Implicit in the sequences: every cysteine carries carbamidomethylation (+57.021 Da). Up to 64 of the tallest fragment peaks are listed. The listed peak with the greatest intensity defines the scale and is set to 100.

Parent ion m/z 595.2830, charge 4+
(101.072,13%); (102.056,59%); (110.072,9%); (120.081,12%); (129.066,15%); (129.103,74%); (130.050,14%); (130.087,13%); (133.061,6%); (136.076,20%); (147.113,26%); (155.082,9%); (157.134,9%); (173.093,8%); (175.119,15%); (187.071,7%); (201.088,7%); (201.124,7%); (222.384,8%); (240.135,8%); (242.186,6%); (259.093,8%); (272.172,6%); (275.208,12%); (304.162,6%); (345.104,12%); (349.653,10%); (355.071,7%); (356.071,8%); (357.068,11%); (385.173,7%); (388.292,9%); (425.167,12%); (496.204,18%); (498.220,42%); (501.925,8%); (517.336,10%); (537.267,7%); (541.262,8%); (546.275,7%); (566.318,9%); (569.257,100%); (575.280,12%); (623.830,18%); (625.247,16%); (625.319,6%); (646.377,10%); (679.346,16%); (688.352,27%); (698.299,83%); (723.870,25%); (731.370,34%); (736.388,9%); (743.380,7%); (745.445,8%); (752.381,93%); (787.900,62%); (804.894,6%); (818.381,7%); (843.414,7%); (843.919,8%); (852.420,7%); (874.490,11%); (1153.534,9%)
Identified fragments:
| m/z | ion |
|---|---|
| 147.113 | y1 |
| 275.208 | y2 |
| 388.292 | y3 |
| 517.336 | y4 |
| 646.377 | y5 |
| 745.445 | y6 |
| 874.490 | y7 |
| 566.318 | y9++ |
| 623.830 | y10++ |
| 688.352 | y11++ |
| 723.870 | y12++ |
| 752.381 | y13++ |
| 501.925 | y13+++ |
| 787.900 | y14++ |
| 852.420 | y15++ |
| 129.103 | y1-H2O |
| 130.087 | y1-NH3 |
| 679.346 | y11-H2O++ |
| 743.380 | y13-H2O++ |
| 843.414 | y15-H2O++ |
| 102.056 | Imm-E |
| 843.919 | y15-H2O++ isotope |
Peptide candidates:
* (ac)-M(ox)LADDAEAGAEDEKEVEELKK | highly likely
Molecular formula: C98H160N24O42S; Precursor error: +7.8 ppm; Backbone bonds with an ion: 14 of 20; Source protein: Zinc finger CCCH domain-containing protein 4 (ZC3H4, Q9UPT8); Location: 481-501; Protein's organism: Homo sapiens; Neutral mass: 2377.103 Da; Order taken from the database: M1-A6, E13-K14

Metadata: Origin (species): Homo sapiens. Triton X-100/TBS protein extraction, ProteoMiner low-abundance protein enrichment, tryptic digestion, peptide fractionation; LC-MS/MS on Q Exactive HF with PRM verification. Sample details: material: bladder tissue; method: LC-MS/MS, Q Exactive HF. Digested with trypsin. Fragmentation type: HCD.